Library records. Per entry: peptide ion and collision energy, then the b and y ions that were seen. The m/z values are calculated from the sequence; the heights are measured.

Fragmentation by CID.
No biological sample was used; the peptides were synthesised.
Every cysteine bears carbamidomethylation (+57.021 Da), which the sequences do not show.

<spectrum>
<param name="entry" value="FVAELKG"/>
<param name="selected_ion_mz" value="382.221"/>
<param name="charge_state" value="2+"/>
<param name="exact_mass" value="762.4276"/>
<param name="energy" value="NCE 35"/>
<mz>247.144 317.218 318.181 344.705 446.261 447.224 517.298 560.308 616.366</mz>
<y>49 4 4 8 3 3 100 2 2</y>
<ion>"b2" "y3" "b3" "b6^2+" "y4" "b4" "y5" "b5" "y6"</ion>
</spectrum>

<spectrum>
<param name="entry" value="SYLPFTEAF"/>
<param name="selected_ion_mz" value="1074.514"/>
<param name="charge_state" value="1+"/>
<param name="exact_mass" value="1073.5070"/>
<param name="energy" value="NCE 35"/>
<mz>608.308 709.356 711.335 824.419 838.398 909.435</mz>
<y>5 6 100 22 23 41</y>
<ion>"b5" "b6" "y6" "y7" "b7" "b8"</ion>
</spectrum>

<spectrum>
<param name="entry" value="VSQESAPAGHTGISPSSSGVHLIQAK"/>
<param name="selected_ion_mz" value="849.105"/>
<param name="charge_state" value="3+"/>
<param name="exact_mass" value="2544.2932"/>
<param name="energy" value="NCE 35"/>
<mz>346.208 444.209 459.293 563.814 572.377 602.278 612.341 655.857 661.820 709.436 710.347 740.910 791.433 808.504 840.895 859.963 865.525 888.474 918.940 923.992 952.557 964.448 972.518 987.469 1008.037 1039.589 1044.011 1051.553 1065.496 1100.553 1116.074 1164.583 1180.104 1200.101 1223.674 1235.601 1310.706 1322.634</mz>
<y>2 2 3 1 2 5 11 10 1 5 2 2 4 2 1 2 2 6 2 2 2 4 100 2 22 2 4 31 1 4 18 4 2 3 8 4 4 4</y>
<ion>"y3" "b4" "y4" "y11^2+" "y5" "b6" "y12^2+" "y13^2+" "b14^2+" "y6" "b15^2+" "y15^2+" "y16^2+" "y7" "b18^2+" "y17^2+" "y8" "y18^2+" "b20^2+" "y19^2+" "y9" "b10" "y20^2+" "b21^2+" "y21^2+" "y10" "b22^2+" "y22^2+" "b11" "b23^2+" "y23^2+" "b24^2+" "y24^2+" "b25^2+" "y12" "b13" "y13" "b14"</ion>
</spectrum>

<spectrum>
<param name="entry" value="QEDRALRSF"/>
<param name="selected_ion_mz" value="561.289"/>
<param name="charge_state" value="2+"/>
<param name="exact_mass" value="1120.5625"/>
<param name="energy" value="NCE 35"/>
<mz>166.086 253.118 258.108 373.135 375.224 409.219 432.738 435.233 478.749 497.259 522.303 529.237 593.341 713.358 749.442 864.469 869.459 956.491</mz>
<y>1 8 2 1 82 9 100 32 52 4 17 7 12 6 3 1 22 3</y>
<ion>"y1" "y2" "b2" "b3" "y6^2+" "y3" "y7^2+" "b7^2+" "b8^2+" "y8^2+" "y4" "b4" "y5" "b6" "y6" "y7" "b7" "b8"</ion>
</spectrum>

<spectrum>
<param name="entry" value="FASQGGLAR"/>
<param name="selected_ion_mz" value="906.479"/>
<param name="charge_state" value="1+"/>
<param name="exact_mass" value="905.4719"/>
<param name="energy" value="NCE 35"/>
<mz>306.145 359.240 416.262 434.203 473.283 491.225 548.246 601.342 661.330 688.374 732.367 759.411</mz>
<y>18 12 53 16 100 14 8 71 47 85 46 36</y>
<ion>"b3" "y3" "y4" "b4" "y5" "b5" "b6" "y6" "b7" "y7" "b8" "y8"</ion>
</spectrum>